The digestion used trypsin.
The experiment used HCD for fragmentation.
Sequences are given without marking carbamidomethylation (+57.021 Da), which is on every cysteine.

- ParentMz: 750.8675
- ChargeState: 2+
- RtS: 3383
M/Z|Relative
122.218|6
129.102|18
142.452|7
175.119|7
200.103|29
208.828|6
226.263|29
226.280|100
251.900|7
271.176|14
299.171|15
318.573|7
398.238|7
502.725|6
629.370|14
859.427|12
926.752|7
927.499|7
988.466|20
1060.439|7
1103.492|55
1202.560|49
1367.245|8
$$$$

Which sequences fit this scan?
AAGVVDEDDAAALQR (confident, 99%)

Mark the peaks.
175.12 (y1); 629.37 (y6); 859.43 (y8); 988.47 (y9); 1103.49 (y10); 1202.56 (y11); 200.10 (b3); 299.17 (b4); 398.24 (b5); 271.18 (a4)

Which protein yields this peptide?
Uncharacterized protein (CHLRE_12g497350v5, A0A2K3D3G3, Chlamydomonas reinhardtii), residues 1297 to 1311.

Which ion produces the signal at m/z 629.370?
At m/z 629.370 the ion is y6, which denotes the last 6 residues (AAALQR), charge 1+.